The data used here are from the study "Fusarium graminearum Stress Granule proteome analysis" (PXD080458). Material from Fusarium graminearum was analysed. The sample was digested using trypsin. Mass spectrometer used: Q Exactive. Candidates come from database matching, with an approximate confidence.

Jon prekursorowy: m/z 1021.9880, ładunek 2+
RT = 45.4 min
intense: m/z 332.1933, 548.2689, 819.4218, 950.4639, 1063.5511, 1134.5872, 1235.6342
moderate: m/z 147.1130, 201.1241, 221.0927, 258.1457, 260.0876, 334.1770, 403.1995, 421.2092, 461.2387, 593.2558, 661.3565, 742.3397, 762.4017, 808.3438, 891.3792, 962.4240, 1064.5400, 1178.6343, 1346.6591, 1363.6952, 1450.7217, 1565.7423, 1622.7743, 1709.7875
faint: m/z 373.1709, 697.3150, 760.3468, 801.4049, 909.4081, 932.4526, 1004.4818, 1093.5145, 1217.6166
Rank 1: YGLSGDSQTALMGTLSEGQK (prob. 99%)
Modifications: none; Intensity explained: 92%; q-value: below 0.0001; Organism: Gibberella zeae; Precursor neutral mass: 2041.961 Da
Matched peaks: 147.1130 is y1; 332.1933 is y3; 461.2387 is y4; 548.2689 is y5; 661.3565 is y6; 762.4017 is y7; 819.4218 is y8; 950.4639 is y9; 1063.5511 is y10; 1134.5872 is y11; 1235.6342 is y12; 1363.6952 is y13; 1450.7217 is y14; 1565.7423 is y15; 1622.7743 is y16; 1709.7875 is y17; 221.0927 is b2; 334.1770 is b3; 421.2092 is b4; 593.2558 is b6; 808.3438 is b8; 1093.5145 is b11; 258.1457 is y2-NH3; 801.4049 is y8-H2O; 932.4526 is y9-H2O; 1217.6166 is y12-H2O; 1346.6591 is y13-NH3; 403.1995 is b4-H2O; 891.3792 is b9-H2O; 962.4240 is b10-H2O; 201.1241 is LS internal; 260.0876 is SGD internal; 373.1709 is LSGD internal